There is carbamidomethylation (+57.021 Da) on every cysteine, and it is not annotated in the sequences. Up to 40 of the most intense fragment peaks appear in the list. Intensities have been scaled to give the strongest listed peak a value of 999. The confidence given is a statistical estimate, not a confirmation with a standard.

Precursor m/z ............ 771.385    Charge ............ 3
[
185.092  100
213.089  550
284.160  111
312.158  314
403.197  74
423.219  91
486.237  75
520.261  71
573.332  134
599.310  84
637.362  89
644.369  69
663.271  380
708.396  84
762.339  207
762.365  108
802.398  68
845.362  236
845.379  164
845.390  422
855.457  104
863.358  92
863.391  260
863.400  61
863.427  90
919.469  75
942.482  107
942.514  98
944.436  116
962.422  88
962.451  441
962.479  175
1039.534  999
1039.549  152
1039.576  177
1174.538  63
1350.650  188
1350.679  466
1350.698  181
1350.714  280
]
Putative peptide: KCSESAVTVPDVPSFATLFEK
Certainty: secure
Molecular formula: C103H162N24O34S
Share of listed intensity explained: 39%
Bonds covered: 11 of 20
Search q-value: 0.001
Precursor neutral mass: 2311.133 Da
Order taken from the database: K1-A6, P10-D11, T17-L18, F19-K21
Explained peaks:
284.160 internal-VPS
312.158 internal-VPD
403.197 internal-PSFA
423.219 y3+
520.261 y9++
637.362 y5+
663.271 b6+
708.396 y6+
762.339 b7+
845.379 b8-H2O+
855.457 y7+
863.391 b8+
942.482 y8+
944.436 b9-H2O+
962.451 b9+
1039.549 y9+
1174.538 b11+
1350.698 y12+

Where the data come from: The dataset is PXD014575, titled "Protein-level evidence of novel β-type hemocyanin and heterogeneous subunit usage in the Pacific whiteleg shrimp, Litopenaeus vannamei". Species: Penaeus vannamei. The digest was prepared with trypsin. Recorded on TripleTOF 5600.